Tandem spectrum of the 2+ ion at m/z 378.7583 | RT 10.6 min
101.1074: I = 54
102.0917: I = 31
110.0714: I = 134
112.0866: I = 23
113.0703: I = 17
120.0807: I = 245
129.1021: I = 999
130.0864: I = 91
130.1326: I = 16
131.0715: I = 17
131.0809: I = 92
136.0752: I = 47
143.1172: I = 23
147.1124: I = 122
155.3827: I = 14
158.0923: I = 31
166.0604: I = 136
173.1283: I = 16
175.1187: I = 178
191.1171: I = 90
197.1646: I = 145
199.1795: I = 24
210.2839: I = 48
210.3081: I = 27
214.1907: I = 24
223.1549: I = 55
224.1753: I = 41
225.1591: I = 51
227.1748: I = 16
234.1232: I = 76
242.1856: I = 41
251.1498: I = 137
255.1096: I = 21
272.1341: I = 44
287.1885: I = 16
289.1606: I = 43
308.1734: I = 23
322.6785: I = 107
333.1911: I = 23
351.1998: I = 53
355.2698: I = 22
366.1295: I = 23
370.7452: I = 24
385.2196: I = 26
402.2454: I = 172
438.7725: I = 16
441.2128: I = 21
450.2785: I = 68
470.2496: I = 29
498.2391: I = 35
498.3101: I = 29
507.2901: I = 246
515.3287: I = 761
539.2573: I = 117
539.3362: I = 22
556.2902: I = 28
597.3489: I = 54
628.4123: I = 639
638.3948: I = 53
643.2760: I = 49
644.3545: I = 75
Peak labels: {"y1": 175.12, "y4": 402.25, "y5": 515.33, "y6": 628.41, "b2": 242.19, "b3": 355.27, "y1-NH3": 158.09, "y4-NH3": 385.22, "b2-H2O": 224.18, "b2-NH3": 225.16, "a1": 101.11, "a2": 214.19, "immonium R-NH3": 112.09}
Ranking:
1. KILGAVR - 98%
Mods: none
Formula: C34H65N11O8
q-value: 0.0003
Protein: pre-mRNA splicing regulator USH1G (Ush1g, Q80T11)
Protein's organism: Mus musculus
Residues whose order the peaks leave open: G4-V6
Likely interfering peptide: IHGVGFK/2 at m/z 379.22, with y1 147.11, b2 251.15, b3 308.17, y3 351.20, y5 507.29, y6 644.35

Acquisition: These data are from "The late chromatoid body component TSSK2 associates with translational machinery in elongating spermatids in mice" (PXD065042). Sample organism: Mus musculus. The peptides result from digestion with trypsin. Data were collected with HCD fragmentation on Q Exactive HF.